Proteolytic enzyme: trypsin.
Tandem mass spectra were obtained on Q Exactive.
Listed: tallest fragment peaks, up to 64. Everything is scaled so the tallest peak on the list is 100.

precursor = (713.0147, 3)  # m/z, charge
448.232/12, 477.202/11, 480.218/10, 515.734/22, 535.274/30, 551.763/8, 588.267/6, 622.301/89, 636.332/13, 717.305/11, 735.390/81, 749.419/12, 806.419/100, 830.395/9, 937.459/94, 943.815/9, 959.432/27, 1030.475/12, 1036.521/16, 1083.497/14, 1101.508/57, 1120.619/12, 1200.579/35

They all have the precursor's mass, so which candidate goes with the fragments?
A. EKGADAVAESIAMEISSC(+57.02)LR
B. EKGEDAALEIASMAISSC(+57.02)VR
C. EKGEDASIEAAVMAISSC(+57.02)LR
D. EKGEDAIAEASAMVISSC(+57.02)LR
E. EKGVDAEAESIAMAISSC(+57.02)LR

C
Count of matched b and y ions: 4 for A, 0 for B, 15 for C, 6 for D and 7 for E.

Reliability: 99%
Labelled peaks: y3 +C(+57.02)LR 448.232; y4 +S 535.274; y5 +S 622.301; y6 +I 735.390; y7 +A 806.419; y8 +M 937.459; y9 +V 1036.521; b7 717.305; b8 +I 830.395; b9 +E 959.432; b9²⁺ 480.218; b10 +A 1030.475; b10²⁺ 515.734; b11 +A 1101.508; b12 +V 1200.579; b11-H2O 1083.497